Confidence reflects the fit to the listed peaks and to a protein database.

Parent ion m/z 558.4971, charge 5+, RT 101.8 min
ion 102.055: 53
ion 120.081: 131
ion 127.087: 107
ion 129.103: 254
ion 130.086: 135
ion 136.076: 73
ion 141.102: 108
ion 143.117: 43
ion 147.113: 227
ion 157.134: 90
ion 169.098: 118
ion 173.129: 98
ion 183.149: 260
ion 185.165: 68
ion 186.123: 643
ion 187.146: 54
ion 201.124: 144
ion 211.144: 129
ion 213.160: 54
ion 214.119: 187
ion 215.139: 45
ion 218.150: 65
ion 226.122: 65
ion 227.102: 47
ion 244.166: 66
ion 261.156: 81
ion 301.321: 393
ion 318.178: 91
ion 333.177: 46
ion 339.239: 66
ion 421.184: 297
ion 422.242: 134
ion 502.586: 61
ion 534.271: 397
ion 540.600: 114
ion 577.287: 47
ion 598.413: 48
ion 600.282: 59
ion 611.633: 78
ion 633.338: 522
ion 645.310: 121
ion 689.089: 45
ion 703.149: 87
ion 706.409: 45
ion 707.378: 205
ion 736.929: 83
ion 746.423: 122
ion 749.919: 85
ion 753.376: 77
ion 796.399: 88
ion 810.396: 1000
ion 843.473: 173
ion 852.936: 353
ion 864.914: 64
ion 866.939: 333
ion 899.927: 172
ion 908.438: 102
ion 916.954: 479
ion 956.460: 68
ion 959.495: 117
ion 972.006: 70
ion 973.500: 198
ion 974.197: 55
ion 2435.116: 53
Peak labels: 102.055 is Imm-E | 129.103 is y1-H2O | 130.086 is y1-NH3 | 147.113 is y1 | 186.123 is a2 | 214.119 is b2 | 261.156 is y2 | 318.178 is y3 | 421.184 is y4 | 422.242 is y8^2+ | 534.271 is y5 | 611.633 is b15^3+ | 633.338 is y6 | 746.423 is y7 | 843.473 is y8 | 908.438 is b15-NH3^2+ | 916.954 is b15^2+ | 973.500 is b16^2+
Sequences that fit:
1. NVPNWHRDLVRVCENIPIVLCGNK | fairly high
PTMs: none
Theoretical neutral mass: 2787.4425 Da
Precursor error: +2.4 ppm
Explained intensity: 42%
Cleavages seen: 10 of 23
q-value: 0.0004
Residues the ladder does not order: N1-V2, P3-N15

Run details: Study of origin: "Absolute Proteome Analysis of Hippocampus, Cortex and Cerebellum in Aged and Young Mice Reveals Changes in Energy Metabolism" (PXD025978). Origin (species): Mus musculus. The sample: strain: C57BL/10J; extract: SDS lysate, MED FASP LysC and trypsin digest. Enzyme: trypsin. Instrument = Q Exactive HF; fragmentation = HCD.